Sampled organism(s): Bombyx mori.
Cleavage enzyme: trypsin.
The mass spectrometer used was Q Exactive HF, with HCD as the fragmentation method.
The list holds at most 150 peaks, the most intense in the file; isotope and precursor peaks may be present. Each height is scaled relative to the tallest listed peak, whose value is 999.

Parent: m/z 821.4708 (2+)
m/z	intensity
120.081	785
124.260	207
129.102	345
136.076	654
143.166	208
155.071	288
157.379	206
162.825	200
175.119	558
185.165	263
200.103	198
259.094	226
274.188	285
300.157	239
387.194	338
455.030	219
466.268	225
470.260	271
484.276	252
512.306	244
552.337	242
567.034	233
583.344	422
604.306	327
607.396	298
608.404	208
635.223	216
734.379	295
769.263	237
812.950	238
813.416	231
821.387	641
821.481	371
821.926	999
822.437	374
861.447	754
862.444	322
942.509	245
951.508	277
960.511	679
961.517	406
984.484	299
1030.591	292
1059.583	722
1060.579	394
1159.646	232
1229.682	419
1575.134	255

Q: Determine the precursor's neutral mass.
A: 1640.927 Da. Working: subtract the proton mass 1.00728 from the m/z, then multiply by 2.

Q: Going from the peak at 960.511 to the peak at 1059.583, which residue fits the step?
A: The separation is 99.072, consistent with valine (V) at residue mass 99.068.

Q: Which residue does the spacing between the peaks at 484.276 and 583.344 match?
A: With a residue mass of 99.068, valine (V) matches the gap of 99.068.

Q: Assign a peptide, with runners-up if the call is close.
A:
* EGLIAVVVGTVTNDVR	secure

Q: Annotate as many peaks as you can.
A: 175.119 y1 | 274.188 y2 | 300.157 b3 | 466.268 b5-H2O | 484.276 b5 | 583.344 b6 | 604.306 y5 | 812.950 precursor-NH3^2 | 861.447 y8 | 862.444 y8 13C | 942.509 y9-H2O | 960.511 y9 | 961.517 y9 13C | 1059.583 y10 | 1060.579 y10 13C | 1229.682 y12

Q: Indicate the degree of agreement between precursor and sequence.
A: Theory gives m/z 821.4621; the error is then +10.5 ppm.